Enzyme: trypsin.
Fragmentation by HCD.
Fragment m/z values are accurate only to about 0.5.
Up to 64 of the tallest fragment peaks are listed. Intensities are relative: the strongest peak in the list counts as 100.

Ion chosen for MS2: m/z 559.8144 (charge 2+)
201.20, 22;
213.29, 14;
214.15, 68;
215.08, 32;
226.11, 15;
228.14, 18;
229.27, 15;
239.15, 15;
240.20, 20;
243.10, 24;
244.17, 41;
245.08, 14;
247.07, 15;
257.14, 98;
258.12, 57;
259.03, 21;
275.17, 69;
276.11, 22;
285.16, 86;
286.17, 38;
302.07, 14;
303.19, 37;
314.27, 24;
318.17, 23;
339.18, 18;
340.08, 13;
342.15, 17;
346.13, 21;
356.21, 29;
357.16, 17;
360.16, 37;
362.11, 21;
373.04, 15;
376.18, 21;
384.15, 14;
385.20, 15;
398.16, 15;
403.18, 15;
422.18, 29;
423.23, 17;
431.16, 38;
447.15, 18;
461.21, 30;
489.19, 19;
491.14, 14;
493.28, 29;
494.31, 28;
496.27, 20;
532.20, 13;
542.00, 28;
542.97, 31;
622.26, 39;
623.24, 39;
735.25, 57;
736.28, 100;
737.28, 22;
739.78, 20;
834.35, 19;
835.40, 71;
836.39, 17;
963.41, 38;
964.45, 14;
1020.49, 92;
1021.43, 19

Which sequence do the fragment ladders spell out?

Precursor at m/z 559.8144 and 2+, hence neutral mass 1117.614 Da.

y ladder as read from the C-terminus, with water plus a proton (19.018) as the base:
y2 275.17: +256.15 = maybe K/Q + K/Q
y3 422.18: +147.01 = F
y4 493.28: +71.10 = A
y5 622.26: +128.98 = E
y6 735.25: +112.99 = L/I
y7 834.35: +99.10 = V
Remaining mass between the last y ion and MH+: 284.27 = possibly F + H, or H + M(+15.99), or K/Q + R

Reading from the N-terminal end, the b series starts at a proton (1.007):
b ion 214.15: +213.14 = possibly G + R, or N + V
b ion 285.16: +71.01 = A
b ion 384.15: +98.99 = V

That gives [213.14 Da]AVLEAF[256.15 Da]; these steps do not settle the rest. Any L could be I.

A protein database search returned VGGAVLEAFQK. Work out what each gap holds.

VGG weighs 213.111, for the gap of 213.14.
QK weighs 256.154, for the gap of 256.15.
Calculated mass 1117.613 Da; observed 1117.614 Da.

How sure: 99%
Marked peaks:
275.17 → y2 +QK
422.18 → y3 +F
493.28 → y4 +A
622.26 → y5 +E
735.25 → y6 +L
834.35 → y7 +V
214.15 → b3 +VGG
285.16 → b4 +A
384.15 → b5 +V
356.21 → a5
257.14 → y2-H2O or a4